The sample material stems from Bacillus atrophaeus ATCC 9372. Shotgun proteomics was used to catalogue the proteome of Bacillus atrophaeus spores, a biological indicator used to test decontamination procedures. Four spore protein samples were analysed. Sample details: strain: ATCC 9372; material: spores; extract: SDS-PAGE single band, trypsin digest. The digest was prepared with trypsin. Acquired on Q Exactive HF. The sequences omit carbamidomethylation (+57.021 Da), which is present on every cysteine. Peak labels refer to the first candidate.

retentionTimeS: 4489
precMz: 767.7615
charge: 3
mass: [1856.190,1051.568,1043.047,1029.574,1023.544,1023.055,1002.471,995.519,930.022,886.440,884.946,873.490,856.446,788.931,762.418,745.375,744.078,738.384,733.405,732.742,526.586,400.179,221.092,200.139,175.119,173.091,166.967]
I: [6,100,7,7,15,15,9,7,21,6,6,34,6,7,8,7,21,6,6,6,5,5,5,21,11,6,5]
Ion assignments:
y1: 175.119
y10: 1029.574
y16++: 873.490
y17++: 930.022
y19++: 1023.055
y20++: 1051.568
y21+++: 744.078
b2: 200.139
y20-NH3++: 1043.047
int(TA): 173.091
Putative peptide: AKGGELGINIRYPVTAGSQTIR (confidence 0.90)
Elemental formula: C100H169N31O31; Monoisotopic mass: 2300.2601 Da; Explained intensity: 68%; Protein match: Dipeptidase PepV (BATR1942_12795, A0ABN3ZEQ4); Residues: 339-360; Order not shown by the fragments: G4-E5, G7-Y12, P13-I21